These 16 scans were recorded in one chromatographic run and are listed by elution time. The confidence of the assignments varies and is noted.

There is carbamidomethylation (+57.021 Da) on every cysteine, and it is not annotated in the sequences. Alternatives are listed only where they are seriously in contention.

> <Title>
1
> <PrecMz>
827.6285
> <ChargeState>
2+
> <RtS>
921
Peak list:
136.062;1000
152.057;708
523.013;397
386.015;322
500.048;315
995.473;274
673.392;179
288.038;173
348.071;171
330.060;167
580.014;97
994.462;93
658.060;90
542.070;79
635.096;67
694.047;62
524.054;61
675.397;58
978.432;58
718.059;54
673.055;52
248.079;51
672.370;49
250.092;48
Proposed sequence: none found

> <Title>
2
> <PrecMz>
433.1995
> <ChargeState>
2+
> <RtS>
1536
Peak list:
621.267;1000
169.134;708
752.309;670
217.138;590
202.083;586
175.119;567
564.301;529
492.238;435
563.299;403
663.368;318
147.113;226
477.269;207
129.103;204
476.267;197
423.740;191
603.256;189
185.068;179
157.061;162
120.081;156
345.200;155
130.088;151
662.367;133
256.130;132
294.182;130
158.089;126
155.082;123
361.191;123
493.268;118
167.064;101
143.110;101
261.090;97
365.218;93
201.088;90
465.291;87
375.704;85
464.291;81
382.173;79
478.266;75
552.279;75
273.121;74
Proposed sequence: IMEMADR [medium]
Ions assigned: y_5 at 621.267; y_6 at 752.309; a_2 at 217.138; y_1 at 175.119; y_5-H2O at 603.256; y_1-NH3 at 158.089; y_2-NH3 at 273.121

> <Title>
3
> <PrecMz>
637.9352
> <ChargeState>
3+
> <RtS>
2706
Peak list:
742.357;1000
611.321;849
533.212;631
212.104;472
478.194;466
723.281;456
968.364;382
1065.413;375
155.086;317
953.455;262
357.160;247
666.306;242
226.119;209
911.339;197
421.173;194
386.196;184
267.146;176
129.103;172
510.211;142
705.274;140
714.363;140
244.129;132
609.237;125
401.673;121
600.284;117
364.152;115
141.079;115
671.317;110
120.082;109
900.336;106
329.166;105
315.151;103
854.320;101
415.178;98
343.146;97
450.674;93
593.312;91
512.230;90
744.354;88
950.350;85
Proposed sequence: unknown

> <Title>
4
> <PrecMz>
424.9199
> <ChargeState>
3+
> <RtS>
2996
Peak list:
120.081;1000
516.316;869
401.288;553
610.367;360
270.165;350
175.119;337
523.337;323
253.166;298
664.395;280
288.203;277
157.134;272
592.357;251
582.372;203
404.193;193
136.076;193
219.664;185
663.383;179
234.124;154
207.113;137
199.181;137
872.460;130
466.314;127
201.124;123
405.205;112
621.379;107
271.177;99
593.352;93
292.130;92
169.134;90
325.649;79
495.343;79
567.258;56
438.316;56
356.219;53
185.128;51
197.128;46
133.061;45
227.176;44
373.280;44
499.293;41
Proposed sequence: no confident match

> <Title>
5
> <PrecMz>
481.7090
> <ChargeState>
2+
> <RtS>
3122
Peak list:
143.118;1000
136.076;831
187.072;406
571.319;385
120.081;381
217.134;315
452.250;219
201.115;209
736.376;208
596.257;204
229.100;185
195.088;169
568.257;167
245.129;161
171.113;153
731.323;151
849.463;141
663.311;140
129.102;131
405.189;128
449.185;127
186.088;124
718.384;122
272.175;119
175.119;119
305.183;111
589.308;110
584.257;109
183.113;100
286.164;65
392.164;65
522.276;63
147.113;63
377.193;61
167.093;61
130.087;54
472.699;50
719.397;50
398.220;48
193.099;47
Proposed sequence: unknown
Several fragments fit a peptide of similar m/z: GIEVGHIFHFGTK/3 at m/z 481.26, with y_1 at 147.113; b_2 at 171.113; y_3 at 305.183; y_4 at 452.250; y_5 at 589.308; y_6 at 736.376; y_7 at 849.463

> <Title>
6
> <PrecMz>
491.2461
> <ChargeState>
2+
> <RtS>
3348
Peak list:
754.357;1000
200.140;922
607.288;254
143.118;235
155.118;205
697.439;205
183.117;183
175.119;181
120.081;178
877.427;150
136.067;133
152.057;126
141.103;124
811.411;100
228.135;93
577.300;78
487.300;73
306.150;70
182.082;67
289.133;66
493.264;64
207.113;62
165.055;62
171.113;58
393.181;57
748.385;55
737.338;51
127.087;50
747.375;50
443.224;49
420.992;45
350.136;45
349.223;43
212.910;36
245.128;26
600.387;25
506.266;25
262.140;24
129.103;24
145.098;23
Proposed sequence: NIFDSVMR [very low]
Ions assigned: y_6 at 754.357; a_2 at 200.140; y_5 at 607.288; y_1 at 175.119; imm. F at 120.081; b_2 at 228.135; y_2-NH3 at 289.133; y_6-NH3 at 737.338; int. FDS at 350.136

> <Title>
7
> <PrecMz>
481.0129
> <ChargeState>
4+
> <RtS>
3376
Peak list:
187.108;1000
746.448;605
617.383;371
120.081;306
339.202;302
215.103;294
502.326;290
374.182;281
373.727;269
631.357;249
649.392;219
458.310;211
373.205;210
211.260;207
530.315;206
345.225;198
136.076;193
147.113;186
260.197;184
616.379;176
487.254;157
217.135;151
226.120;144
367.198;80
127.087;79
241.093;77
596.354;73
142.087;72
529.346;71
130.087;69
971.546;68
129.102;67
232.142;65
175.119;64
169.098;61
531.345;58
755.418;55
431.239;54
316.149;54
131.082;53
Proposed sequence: none found

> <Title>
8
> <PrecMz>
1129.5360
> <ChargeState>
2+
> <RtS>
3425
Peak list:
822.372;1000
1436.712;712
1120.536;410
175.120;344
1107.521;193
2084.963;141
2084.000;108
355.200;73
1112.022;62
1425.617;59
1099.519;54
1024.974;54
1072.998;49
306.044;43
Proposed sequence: none found

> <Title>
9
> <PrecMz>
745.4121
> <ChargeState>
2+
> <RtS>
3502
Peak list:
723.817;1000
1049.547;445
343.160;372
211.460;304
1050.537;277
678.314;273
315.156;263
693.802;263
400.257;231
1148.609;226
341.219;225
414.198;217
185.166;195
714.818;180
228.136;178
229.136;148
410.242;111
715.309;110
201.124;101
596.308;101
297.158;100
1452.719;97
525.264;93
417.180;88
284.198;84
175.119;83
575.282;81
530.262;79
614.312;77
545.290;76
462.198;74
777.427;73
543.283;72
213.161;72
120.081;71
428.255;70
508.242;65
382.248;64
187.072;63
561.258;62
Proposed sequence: unassigned

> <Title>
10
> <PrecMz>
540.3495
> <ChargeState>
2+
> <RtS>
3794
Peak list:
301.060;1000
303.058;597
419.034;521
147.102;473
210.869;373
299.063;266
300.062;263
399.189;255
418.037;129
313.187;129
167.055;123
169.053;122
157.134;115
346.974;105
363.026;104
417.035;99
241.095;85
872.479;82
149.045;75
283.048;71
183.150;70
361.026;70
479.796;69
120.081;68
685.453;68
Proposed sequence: unidentified

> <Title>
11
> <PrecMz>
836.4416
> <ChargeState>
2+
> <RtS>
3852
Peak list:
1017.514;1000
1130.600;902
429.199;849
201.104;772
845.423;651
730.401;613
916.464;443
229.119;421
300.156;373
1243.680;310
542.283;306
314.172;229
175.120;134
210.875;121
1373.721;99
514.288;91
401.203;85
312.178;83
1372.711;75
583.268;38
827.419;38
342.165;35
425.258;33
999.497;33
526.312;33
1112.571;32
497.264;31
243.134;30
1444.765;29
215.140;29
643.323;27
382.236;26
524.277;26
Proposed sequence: none found

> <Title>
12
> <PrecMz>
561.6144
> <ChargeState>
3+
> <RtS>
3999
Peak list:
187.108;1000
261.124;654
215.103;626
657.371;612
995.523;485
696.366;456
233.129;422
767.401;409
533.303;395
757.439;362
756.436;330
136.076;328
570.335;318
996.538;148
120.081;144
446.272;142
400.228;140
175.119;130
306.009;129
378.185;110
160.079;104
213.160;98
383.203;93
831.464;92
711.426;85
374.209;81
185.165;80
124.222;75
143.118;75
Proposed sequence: MTPEMAAALAYSGITR [fairly high]
Formula: C72H119N19O23S2
Theoretical neutral mass: 1681.8168 Da
Organism: Brucella abortus
Ions assigned: y_6 at 696.366; y_7 at 767.401; y_5 at 533.303; imm. Y at 136.076; y_4 at 446.272; y_1 at 175.119

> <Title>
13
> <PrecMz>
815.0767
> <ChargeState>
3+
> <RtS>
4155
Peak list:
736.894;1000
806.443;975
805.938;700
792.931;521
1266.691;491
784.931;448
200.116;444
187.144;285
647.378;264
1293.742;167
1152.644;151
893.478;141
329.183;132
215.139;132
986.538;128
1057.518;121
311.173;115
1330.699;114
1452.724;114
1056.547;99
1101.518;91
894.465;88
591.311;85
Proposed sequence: ITNIVMMGMGEPLYNFEEVKK [fairly high]
Formula: C109H175N25O32S3
Theoretical neutral mass: 2442.1997 Da
Organism: Brucella abortus
Ions assigned: y_10 at 1266.691; a_2 at 187.144; y_7 at 893.478; b_3 at 329.183; b_2 at 215.139; b_3-H2O at 311.173; y_12 at 1452.724; y_8 at 1056.547

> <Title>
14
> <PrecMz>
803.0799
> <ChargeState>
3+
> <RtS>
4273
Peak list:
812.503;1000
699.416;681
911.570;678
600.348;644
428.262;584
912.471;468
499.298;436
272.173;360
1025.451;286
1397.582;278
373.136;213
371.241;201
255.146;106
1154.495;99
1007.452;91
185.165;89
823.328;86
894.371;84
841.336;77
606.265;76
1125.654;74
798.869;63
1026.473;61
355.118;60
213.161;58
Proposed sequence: none found
Several fragments fit a peptide of similar m/z: FTGANDYAAIEGADVVIVTAGVPR/3 at m/z 802.75, with y_2 at 272.173; y_3 at 371.241; y_4 at 428.262; y_5 at 499.298; y_6 at 600.348; y_7 at 699.416; y_8 at 812.503; y_9 at 911.570

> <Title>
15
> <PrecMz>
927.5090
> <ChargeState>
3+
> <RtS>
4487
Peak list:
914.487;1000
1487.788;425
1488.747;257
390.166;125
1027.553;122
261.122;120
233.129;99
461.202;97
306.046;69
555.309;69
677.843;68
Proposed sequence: LTLAPDGVATVAALPYEALPQQTVWR [low]
Ions assigned: y_7 at 914.487; y_12 at 1487.788; int. PYE at 390.166; y_8 at 1027.553; int. PY at 261.122; int. PY-CO at 233.129; int. PYEA at 461.202

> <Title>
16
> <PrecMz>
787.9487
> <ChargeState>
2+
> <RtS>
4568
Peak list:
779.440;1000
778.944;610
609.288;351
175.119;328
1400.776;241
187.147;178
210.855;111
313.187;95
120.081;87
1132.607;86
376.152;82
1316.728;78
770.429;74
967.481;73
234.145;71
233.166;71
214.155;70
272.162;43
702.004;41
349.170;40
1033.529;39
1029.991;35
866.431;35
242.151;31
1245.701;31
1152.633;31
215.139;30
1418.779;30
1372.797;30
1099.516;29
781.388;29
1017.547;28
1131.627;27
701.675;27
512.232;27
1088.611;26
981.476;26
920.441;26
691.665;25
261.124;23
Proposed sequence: none found

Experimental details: The analysed material came from Brucella abortus. Brucella abortus was exposed for 3 h to seven single stresses (serum, nutrient starvation, acid/heat/salt/osmotic, peroxide/nitric oxide, oxygen deficiency, iron limitation, polymyxin B) and a combined multi-stress, then compared with a control grown in tryptic soy broth. Label-free proteomics quantified the proteome changes, with two biological and two technical replicates per condition. Sample details: strain: 104-M; material: cells. Proteolytic enzyme: trypsin. MS used: Q Exactive.